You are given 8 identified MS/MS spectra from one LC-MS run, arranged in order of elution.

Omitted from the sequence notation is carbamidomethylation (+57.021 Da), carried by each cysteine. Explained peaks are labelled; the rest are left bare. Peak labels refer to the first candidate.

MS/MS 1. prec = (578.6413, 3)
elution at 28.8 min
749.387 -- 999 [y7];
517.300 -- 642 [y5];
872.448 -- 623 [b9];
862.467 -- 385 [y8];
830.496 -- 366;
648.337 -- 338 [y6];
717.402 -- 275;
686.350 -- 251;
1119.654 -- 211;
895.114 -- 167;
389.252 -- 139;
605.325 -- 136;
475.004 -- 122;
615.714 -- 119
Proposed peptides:
- SVIKSNGGELTMGAIEK - 0.90
Modified residues: none
Elemental formula: C73H128N20O26S
Neutral mass: 1732.902 Da

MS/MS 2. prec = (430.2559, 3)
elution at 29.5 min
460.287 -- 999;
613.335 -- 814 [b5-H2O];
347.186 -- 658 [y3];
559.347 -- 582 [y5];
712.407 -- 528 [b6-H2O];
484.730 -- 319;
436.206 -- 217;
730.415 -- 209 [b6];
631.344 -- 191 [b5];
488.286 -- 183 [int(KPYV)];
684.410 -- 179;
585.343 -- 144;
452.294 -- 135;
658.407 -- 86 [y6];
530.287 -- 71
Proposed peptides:
- ELKPYVVLAEK - 0.90
Modified residues: none
Elemental formula: C61H101N13O17
Neutral mass: 1287.746 Da

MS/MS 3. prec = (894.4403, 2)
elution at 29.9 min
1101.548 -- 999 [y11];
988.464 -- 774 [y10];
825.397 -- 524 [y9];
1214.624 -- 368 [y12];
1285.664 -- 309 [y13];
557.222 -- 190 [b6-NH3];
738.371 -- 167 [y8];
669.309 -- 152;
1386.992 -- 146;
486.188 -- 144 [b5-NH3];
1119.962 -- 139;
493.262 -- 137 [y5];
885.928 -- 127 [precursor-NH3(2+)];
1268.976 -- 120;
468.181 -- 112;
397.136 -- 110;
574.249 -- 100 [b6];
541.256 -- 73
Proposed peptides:
- QSDTAALLYSSGTTGTSK - 0.90
Modified residues: none
Elemental formula: C74H122N20O31
Neutral mass: 1786.866 Da

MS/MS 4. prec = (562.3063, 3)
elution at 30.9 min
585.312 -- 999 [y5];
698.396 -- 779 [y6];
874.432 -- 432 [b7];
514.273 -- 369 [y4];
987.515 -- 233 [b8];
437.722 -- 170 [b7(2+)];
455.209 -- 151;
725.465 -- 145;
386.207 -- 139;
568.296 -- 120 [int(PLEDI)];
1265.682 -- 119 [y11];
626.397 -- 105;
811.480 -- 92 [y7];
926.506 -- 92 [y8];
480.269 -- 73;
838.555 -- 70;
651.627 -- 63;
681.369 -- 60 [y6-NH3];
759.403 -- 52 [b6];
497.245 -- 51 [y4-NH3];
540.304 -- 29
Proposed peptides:
- YQKPLEDILAQNPR - 0.90
Modified residues: none
Elemental formula: C75H121N21O23
Neutral mass: 1683.897 Da

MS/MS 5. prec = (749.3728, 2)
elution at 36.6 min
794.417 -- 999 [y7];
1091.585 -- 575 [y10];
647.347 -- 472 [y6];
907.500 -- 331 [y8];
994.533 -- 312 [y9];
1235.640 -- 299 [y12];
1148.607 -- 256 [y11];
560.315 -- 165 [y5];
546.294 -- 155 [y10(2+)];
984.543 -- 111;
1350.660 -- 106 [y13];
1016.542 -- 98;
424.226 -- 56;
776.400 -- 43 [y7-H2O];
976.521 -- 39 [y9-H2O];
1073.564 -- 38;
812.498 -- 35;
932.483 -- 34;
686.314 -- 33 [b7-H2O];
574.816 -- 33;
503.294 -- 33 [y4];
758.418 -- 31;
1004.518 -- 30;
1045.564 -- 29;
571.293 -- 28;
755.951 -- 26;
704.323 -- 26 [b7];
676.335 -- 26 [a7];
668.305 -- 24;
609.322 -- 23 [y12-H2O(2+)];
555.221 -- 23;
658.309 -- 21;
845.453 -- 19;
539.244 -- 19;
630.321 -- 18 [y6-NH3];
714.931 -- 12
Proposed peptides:
- FDSGPSLFSGLQSR - 0.99
Modified residues: none
Elemental formula: C66H100N18O22
Neutral mass: 1496.731 Da

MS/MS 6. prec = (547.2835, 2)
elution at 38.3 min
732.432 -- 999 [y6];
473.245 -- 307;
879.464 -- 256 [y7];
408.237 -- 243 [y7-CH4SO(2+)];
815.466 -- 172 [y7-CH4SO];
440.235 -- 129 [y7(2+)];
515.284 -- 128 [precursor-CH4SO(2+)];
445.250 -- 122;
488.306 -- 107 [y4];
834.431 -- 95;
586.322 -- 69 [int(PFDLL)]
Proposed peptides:
- DVM[+15.9949]PFDLLK - 0.90
Modified residues: oxidation on M3
Elemental formula: C50H80N10O15S
Neutral mass: 1092.552 Da

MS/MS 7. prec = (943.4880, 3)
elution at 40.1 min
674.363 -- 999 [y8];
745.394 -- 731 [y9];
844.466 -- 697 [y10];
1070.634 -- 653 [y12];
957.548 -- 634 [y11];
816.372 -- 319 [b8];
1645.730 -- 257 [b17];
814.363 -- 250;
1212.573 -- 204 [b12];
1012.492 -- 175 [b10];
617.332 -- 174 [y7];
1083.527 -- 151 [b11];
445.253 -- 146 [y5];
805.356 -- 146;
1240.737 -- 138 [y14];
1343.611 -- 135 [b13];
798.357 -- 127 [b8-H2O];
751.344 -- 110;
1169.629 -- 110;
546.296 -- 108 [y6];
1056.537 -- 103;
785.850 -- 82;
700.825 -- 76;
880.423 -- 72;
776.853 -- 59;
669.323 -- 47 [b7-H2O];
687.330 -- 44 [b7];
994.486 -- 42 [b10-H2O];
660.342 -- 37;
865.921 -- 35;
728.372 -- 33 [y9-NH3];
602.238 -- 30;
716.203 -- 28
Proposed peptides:
- LTNGATEEPVAEMGTSGIILVAGATGGVGR - 0.99
Modified residues: none
Elemental formula: C119H202N34O43S
Neutral mass: 2827.442 Da

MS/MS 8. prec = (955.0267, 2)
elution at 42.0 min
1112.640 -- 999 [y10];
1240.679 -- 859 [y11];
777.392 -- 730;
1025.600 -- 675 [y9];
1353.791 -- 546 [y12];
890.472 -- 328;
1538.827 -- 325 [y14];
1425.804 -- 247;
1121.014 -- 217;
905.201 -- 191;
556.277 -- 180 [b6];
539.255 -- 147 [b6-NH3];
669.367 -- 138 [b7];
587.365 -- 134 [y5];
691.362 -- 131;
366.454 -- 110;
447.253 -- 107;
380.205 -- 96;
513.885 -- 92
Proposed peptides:
- DAALNAIQSPLLDIGIER - 0.90
Modified residues: none
Elemental formula: C83H141N23O28
Neutral mass: 1908.039 Da

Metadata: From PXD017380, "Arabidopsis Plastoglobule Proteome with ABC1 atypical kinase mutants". Source species: Arabidopsis thaliana. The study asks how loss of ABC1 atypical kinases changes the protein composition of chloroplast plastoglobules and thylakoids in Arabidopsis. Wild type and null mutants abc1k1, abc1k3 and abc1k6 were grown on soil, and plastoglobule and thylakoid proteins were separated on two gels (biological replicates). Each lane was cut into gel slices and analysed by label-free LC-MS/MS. Recorded for this sample: strain: Col-0; time: 2.5 weeks growth; medium: soil, 16 hour photoperiod. Proteins were digested with trypsin. Source instrument: Q Exactive.